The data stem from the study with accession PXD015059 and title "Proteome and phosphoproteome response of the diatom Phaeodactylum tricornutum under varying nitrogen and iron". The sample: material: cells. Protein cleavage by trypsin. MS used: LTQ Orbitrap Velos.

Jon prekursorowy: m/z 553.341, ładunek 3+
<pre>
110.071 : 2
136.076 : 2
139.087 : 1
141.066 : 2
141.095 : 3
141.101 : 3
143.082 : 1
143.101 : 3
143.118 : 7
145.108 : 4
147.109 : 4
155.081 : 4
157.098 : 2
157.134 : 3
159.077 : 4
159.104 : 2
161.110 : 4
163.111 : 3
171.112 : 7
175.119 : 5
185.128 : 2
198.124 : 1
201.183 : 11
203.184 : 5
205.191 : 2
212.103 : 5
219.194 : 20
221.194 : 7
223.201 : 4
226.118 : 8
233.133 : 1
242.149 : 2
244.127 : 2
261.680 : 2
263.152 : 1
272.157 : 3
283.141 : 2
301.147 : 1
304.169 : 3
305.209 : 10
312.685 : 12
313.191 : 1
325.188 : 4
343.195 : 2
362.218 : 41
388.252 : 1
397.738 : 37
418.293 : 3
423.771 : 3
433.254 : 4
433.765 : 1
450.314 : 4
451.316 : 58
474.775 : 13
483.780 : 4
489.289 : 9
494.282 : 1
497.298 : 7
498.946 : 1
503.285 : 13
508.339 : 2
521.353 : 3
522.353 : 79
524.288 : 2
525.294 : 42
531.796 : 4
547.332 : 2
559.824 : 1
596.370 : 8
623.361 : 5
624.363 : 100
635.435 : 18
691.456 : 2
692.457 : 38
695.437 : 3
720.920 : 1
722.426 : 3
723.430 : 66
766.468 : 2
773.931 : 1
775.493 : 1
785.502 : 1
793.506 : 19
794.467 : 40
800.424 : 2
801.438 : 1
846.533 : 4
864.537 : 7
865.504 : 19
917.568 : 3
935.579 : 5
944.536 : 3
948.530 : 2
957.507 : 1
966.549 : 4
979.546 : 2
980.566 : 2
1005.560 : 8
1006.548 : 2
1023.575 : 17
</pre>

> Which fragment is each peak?
451.316 -> y1, 522.353 -> y2, 261.680 -> y2²⁺, 635.435 -> y3, 692.457 -> y4, 793.506 -> y5, 864.537 -> y6, 935.579 -> y7, 525.294 -> b2, 624.363 -> b3, 723.430 -> b4, 794.467 -> b5, 865.504 -> b6, 966.549 -> b7, 1023.575 -> b8, 775.493 -> y5-H2O, 388.252 -> y5-H2O²⁺, 846.533 -> y6-H2O, 423.771 -> y6-H2O²⁺, 917.568 -> y7-H2O, 1005.560 -> b8-H2O, 497.298 -> a2, 596.370 -> a3, 695.437 -> a4, 766.468 -> a5, 547.332 -> parent-H2O³⁺, 141.066 -> internal TG-H2O, 143.082 -> internal AA, 143.118 -> internal VA-CO, 157.134 -> internal LA-CO, 159.077 -> internal TG, 171.112 -> internal VA, 185.128 -> internal LA, 226.118 -> internal AAT-H2O, 242.149 -> internal VAA, 244.127 -> internal AAT, 272.157 -> internal TGL, 301.147 -> internal AATG, 343.195 -> internal VAAT, 136.076 -> imm. Y, 305.209 -> intact tag

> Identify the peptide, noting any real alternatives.
(+304.21)-GYVVAATGLAK(+304.21), probability 99%